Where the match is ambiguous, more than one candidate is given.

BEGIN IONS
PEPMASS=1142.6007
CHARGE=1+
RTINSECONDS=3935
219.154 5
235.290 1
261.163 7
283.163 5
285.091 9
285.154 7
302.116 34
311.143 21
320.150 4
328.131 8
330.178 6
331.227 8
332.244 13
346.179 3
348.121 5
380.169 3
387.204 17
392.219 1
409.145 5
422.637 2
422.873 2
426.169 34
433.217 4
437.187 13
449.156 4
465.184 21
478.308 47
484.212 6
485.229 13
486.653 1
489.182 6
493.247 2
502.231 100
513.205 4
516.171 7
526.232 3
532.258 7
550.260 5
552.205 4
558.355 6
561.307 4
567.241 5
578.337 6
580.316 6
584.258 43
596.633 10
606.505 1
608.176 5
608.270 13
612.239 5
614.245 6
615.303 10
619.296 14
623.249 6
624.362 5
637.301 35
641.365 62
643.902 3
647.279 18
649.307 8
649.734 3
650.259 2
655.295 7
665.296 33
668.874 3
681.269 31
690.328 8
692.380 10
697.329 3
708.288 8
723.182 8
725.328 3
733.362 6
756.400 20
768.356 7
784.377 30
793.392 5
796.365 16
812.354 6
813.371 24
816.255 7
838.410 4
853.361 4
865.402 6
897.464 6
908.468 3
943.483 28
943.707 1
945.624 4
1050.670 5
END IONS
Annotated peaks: 331.227: y3, 387.204: b3, 426.169: internal DYF, 465.184: internal WDY, 478.308: y4, 484.212: b4-H2O, 502.231: b4, 612.239: internal WDYF, 624.362: y5-NH3, 637.301: a5, 641.365: y5, 647.279: b5-H2O, 665.296: b5, 756.400: y6, 784.377: a6, 812.354: b6
Call: SIWDYFIAK (confidence 0.99)
PTMs: none
Chemical formula: C57H79N11O14
Calculated mass: 1141.5808 Da
Share of listed intensity explained: 44%

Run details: Sample origin: Homo sapiens. Recorded for this sample: material: pancreatic islets; clinical group: non-diabetic donor; treatment: none (untreated); extract: HLA class I-bound peptides (W6/32 immunoprecipitation). Prep note: protease digestion skipped. The spectra were recorded on timsTOF SCP.